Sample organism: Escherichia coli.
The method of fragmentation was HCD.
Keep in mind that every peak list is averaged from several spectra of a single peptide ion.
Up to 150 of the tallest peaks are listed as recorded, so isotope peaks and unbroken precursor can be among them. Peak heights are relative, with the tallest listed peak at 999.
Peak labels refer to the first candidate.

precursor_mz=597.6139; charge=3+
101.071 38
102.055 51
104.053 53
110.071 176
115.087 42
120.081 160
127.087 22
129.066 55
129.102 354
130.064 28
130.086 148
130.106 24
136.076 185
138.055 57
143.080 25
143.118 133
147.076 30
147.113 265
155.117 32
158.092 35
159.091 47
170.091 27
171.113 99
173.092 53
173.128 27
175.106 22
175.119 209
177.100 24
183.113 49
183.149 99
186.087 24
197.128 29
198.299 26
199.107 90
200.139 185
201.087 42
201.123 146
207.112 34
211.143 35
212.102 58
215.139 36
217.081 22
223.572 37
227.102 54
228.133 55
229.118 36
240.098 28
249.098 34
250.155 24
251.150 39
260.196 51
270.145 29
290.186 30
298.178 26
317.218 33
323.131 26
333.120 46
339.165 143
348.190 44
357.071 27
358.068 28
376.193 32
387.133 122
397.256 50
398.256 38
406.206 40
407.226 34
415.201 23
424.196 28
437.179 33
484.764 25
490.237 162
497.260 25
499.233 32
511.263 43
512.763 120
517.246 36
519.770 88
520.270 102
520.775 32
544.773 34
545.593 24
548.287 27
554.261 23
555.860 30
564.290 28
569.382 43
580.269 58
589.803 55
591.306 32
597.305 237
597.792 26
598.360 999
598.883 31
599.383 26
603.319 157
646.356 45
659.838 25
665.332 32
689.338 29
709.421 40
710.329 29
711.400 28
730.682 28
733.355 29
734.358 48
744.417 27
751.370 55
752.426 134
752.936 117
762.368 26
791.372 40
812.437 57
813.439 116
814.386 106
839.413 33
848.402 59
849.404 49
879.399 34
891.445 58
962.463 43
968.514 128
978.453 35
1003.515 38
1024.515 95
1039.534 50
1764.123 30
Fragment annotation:
  101.071 a1
  104.053 M immonium
  158.092 y1-NH3
  175.119 y1
  240.098 b2-NH3
  376.193 y3
  387.133 b3-NH3
  490.237 y4
  499.233 b4-H2O
  517.246 b4
  580.269 y11-H2O++
  603.319 y5
  710.329 b6-H2O
  734.358 y6
  791.372 y7
  848.402 y8
  849.404 y8 isotope
Ranking:
  QQM(ox)LPNTNGGMLNSNR: near certain
Calculated mass: 1789.8200 Da | Backbone bonds with an ion: 8 of 15 | Species: Escherichia coli